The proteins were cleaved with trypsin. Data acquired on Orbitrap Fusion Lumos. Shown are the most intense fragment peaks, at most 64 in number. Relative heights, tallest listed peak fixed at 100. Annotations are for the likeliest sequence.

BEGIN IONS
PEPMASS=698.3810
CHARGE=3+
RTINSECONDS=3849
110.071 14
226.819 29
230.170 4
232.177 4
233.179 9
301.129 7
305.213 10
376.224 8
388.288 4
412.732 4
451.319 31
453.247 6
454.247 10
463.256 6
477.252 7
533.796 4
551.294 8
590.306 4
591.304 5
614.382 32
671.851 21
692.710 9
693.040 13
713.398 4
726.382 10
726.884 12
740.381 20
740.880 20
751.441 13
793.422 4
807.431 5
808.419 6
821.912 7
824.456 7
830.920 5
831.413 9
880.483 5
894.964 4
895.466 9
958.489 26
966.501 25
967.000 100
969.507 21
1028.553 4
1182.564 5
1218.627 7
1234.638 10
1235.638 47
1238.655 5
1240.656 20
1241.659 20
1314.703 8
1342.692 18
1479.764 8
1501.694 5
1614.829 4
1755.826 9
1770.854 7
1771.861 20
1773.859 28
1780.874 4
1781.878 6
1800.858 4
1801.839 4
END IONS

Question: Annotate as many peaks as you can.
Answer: y1 +K(+304.21) 451.32 | y2 +Y 614.38 | y3 +H 751.44 | y3(2+) 376.22 | y4 +E 880.48 | b4 824.46 | b4(2+) 412.73 | b5(2+) +E 477.25 | b6(2+) +L 533.80 | b8 +FE 1342.69 | b8(2+) 671.85 | b9 +H 1479.76 | b9(2+) 740.38 | b10(2+) +Y 821.91 | b4-NH3 807.43 | a8 1314.70 | p-NH3(3+) 692.71 | H immonium 110.07 | cleaved tag 305.21 | p-NH3(3+) isotope 693.04 | b9(2+) isotope 740.88

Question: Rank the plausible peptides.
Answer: (+304.21)-TFRDELFEHYK(+304.21) (firm, 99%)